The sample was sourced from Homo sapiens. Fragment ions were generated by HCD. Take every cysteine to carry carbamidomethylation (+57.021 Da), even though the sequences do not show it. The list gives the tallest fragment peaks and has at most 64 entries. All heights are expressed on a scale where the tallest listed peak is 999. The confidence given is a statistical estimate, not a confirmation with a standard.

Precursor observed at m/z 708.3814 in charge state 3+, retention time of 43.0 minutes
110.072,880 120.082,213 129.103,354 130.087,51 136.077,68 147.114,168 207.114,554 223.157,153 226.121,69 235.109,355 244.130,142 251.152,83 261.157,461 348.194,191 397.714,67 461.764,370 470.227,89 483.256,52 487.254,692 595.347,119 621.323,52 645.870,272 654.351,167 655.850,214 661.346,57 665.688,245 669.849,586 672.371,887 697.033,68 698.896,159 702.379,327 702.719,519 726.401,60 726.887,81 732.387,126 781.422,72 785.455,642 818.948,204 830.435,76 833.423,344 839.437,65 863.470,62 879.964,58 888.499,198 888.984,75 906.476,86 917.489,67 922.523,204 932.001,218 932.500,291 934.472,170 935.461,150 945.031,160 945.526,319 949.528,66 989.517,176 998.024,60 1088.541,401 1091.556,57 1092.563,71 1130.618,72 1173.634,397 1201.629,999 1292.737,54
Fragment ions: 147.114 = y1 +K, 261.157 = y2 +N, 487.254 = y4 +PE, 244.130 = y4^2, 672.371 = y6 +GK, 785.455 = y7 +I, 922.523 = y8 +H, 461.764 = y8^2, 595.347 = y11^2 +PGL, 645.870 = y12^2 +T, 781.422 = y14^2 +RD, 945.031 = y17^2 +LVD, 235.109 = b2 +SF, 348.194 = b3 +L, 833.423 = b7, 934.472 = b8 +T, 1088.541 = b10 +PG, 1201.629 = b11 +L, 669.849 = b12^2 +H, 726.401 = b13^2 +I, 818.948 = b15^2 +GK, 932.001 = b17^2 +PE, 129.103 = y1-H2O, 130.087 = y1-NH3, 470.227 = y4-NH3, 654.351 = y6-H2O, 830.435 = y15-NH3^2, 879.964 = y16-NH3^2, 661.346 = b12-NH3^2, 207.114 = a2, 906.476 = a8, 1173.634 = a11, 702.379 = parent-H2O^3, 702.719 = parent-NH3^3, 223.157 = LH-CO internal, 251.152 = LH internal, 110.072 = imm H, 120.082 = imm F, 932.500 = b17^2 13C, 945.526 = y17^2 13C
Candidate: SFLVDRDTPGLHIGKPENK
Reliability: confident
PTMs: none
Explained intensity: 84%
Bonds covered: 12 of 18
Species: Homo sapiens
Measured neutral mass: 2122.122 Da
Order not fixed by the main ion series: S1-F2, V4-D5, R6-D7, P9-G10, G14-K15, P16-E17